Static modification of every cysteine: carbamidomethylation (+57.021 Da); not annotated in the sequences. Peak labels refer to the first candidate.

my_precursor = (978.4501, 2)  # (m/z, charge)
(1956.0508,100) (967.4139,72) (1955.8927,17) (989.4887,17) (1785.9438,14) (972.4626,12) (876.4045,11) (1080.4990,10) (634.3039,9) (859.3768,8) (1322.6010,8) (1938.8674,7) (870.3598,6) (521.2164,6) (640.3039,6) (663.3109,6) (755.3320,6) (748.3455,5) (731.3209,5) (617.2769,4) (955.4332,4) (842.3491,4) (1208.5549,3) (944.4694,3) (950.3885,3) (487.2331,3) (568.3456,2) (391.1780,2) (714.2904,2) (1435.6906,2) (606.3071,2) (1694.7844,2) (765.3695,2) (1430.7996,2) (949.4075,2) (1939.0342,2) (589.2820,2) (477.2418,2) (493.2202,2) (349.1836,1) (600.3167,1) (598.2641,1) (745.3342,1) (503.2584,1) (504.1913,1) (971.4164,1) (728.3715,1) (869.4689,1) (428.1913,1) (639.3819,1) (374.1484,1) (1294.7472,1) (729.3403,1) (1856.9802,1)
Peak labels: 349.1836 y3 +SSR, 477.2418 y4 +Q, 640.3039 y5 +Y, 755.3320 y6 +D, 870.3598 y7 +N[Deamidated], 967.4139 y8 +P, 1080.4990 y9 +I, 1208.5549 y10 +Q, 1322.6010 y11 +N, 1435.6906 y12 +L, 1694.7844 y14 +QM, 521.2164 b4, 634.3039 b5 +L, 748.3455 b6 +N, 876.4045 b7 +Q, 989.4887 b8 +I, 949.4075 y8-H2O, 950.3885 y8-NH3, 504.1913 b4-NH3, 617.2769 b5-NH3, 731.3209 b6-NH3, 859.3768 b7-NH3, 972.4626 b8-NH3, 493.2202 a4, 606.3071 a5, 1955.8927 precursor, 374.1484 internal NQM, 487.2331 internal NQML
Leading candidate: FNQMLNQIPN[Deamidated]DYQSSR - very high, 99%
PTMs: deamidation on N10
Precursor mass error: +0.7 ppm
Bonds covered: 11 of 15
Protein match: Collagen alpha-1(XII) chain (COL12A1, Q99715)
Location: 2923-2938
Taxon: Homo sapiens
Precursor neutral mass: 1954.886 Da
Order not fixed by the main ion series: F1-N2, Q3-M4, S14-R16

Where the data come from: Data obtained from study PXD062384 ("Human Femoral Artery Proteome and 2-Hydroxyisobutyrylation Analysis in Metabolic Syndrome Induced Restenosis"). The biological source of the sample is Homo sapiens. Proteolysis: trypsin. Which instrument? timsTOF Pro. Fragments with a clear isotope pattern were recalculated as singly charged ions.